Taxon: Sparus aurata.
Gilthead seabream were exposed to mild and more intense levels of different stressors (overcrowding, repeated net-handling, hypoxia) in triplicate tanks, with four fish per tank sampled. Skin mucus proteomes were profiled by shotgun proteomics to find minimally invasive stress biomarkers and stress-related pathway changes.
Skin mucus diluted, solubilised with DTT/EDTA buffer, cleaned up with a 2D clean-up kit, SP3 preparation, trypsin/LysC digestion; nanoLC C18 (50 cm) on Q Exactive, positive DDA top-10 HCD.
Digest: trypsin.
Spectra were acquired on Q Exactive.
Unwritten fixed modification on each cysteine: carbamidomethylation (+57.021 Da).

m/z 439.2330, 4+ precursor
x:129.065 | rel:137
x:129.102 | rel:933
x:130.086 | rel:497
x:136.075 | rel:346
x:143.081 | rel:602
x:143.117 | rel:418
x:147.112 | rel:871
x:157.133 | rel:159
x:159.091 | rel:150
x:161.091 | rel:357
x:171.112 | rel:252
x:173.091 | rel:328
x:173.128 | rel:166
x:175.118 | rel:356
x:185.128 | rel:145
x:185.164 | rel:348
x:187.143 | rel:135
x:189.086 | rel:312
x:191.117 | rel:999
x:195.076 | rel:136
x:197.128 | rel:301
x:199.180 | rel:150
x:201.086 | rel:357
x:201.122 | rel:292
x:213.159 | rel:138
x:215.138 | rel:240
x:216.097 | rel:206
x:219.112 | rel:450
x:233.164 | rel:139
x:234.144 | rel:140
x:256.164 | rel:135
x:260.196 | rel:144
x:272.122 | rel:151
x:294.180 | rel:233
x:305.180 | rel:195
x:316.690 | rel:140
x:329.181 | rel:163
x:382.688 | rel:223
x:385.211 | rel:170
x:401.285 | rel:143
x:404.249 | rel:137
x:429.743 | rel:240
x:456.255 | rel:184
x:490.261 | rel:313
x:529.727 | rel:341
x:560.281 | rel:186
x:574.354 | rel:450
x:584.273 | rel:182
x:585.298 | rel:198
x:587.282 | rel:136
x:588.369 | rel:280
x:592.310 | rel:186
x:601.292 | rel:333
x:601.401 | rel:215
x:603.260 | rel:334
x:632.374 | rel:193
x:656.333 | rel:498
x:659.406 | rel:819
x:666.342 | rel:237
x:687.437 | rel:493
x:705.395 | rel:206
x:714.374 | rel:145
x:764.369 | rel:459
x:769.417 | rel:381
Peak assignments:
129.102,y1-H2O
130.086,y1-NH3
147.112,y1
201.122,y2-NH3
385.211,y7++
456.255,y4
585.298,y5
601.292,b5
656.333,y6
714.374,b6
769.417,y7
Candidate: KSQEQLAAELAEHTAK
How sure: highly likely, 90%
Close rivals: none found
Theoretical neutral mass: 1752.9006 Da
Error: +1.3 ppm
Share of listed intensity explained: 24%
Backbone bonds with an ion: 7 of 15
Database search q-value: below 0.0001
Protein: Ezrin b (EZR, A0A671VIE1)
Residues: 485-500
Further peaks fit a co-eluting peptide: AFAALVASK, 2+, precursor 439.26. Ions: b2 219.112, y2 234.144, y3 305.180, y4 404.249, y6 588.369, y7 659.406